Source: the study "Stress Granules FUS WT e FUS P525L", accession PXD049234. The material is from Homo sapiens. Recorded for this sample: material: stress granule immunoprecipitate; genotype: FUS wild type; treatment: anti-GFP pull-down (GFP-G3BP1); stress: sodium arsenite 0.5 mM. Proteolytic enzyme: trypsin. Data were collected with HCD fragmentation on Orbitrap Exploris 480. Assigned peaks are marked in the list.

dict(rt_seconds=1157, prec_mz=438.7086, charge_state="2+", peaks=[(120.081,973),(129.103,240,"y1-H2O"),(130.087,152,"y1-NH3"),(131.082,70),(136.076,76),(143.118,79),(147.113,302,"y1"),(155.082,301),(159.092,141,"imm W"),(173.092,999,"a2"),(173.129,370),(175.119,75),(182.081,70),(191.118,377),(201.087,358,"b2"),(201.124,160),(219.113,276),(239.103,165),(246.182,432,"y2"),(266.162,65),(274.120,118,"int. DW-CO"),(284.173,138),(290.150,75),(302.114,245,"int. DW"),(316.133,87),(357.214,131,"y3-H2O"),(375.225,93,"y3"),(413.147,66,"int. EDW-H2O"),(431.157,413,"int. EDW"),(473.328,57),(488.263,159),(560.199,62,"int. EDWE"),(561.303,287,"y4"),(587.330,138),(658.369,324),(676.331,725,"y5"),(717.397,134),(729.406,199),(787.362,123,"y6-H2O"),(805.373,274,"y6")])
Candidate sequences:
1) AEDWEVK: firm, 99%
Modifications: none; Formula: C39H57N9O14; Theoretical neutral mass: 875.4025 Da; Bonds covered: 6 of 6; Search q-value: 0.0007; Organism: Homo sapiens
Probable co-eluting peptide: FAAVGFHK, charge 2, m/z 438.74; its peaks: b2 at 219.113; y2 at 284.173; b3 at 290.150; y4 at 488.263; y5 at 587.330; y6 at 658.369; y7 at 729.406